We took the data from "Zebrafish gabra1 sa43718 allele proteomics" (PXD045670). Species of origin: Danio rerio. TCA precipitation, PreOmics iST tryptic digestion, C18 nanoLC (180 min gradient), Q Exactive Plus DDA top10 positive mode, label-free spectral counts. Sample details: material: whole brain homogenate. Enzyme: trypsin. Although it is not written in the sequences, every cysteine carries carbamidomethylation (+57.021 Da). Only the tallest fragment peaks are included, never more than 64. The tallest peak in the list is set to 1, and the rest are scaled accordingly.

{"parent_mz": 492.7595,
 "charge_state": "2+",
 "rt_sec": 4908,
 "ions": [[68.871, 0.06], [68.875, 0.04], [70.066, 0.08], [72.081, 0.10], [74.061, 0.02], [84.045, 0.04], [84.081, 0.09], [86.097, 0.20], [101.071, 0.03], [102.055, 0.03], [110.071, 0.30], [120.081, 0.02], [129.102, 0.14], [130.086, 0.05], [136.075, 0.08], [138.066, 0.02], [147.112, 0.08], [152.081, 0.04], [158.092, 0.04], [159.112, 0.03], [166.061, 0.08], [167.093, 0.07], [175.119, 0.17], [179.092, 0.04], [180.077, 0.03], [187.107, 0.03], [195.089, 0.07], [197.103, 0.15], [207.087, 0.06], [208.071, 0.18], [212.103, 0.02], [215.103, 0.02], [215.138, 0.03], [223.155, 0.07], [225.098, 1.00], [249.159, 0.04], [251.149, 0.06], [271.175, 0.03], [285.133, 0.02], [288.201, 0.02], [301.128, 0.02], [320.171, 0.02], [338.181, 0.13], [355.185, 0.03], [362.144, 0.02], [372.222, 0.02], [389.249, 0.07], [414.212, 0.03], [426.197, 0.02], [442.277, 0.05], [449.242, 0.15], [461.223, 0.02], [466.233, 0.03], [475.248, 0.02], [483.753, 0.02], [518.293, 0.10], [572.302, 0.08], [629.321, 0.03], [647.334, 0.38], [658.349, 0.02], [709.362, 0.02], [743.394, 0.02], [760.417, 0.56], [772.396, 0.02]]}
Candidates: {"SHIEETLR": 0.99}
Modifications: none
Chemical formula: C41H69N13O15
Calculated monoisotopic mass: 983.5036 Da
Share of listed intensity explained: 67%
Backbone bonds with an ion: 7 of 7
Labelled peaks:
175.119,y1
288.201,y2
389.249,y3
518.293,y4
647.334,y5
760.417,y6
449.242,y7++
225.098,b2
338.181,b3
158.092,y1-NH3
271.175,y2-NH3
372.222,y3-NH3
629.321,y5-H2O
743.394,y6-NH3
207.087,b2-H2O
320.171,b3-H2O
197.103,a2
483.753,p-H2O++
215.138,internal-TL
223.155,internal-HI-CO
251.149,internal-HI
74.061,T immonium
84.045,E-H2O immonium
86.097,L/I immonium
102.055,E immonium
110.071,H immonium
Further peaks fit a co-eluting peptide: IYHPNVDK [z=2] - y1 147.112, b3 414.212, y4 475.248, y5 572.302, y6 709.362